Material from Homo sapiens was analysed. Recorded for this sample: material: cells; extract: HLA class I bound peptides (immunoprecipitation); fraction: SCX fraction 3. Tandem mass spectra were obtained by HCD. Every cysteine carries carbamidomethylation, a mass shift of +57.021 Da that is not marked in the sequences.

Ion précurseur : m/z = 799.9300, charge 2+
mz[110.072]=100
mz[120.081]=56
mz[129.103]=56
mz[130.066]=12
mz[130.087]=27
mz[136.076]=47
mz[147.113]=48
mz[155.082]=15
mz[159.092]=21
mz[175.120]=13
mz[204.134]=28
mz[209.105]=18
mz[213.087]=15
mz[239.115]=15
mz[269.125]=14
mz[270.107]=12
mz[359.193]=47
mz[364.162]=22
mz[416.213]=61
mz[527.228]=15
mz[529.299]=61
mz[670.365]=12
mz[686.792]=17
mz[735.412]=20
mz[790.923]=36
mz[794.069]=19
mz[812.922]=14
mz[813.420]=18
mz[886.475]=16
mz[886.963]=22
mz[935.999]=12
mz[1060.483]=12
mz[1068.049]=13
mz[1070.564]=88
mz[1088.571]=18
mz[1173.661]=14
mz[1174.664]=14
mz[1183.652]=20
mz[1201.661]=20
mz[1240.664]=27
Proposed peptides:
1. ERLVLSWADLGPDK, probability 0.90
Mass error: -0.6 ppm
Explained intensity: 51%
Protein: PX domain-containing protein kinase-like protein (PXK, Q7Z7A4)
Residues: 174-187
Observed mass: 1597.845 Da
Peak annotations:
y1	147.113
y3	359.193
y4	416.213
y5	529.299
y13²⁺	735.412
b9	1070.564
b10	1183.652
b11	1240.664
y1-H2O	129.103
y1-NH3	130.087
b2-NH3	269.125
prec-H2O²⁺	790.923
GP internal	155.082
PD internal	213.087
GPD internal	270.107
imm W	159.092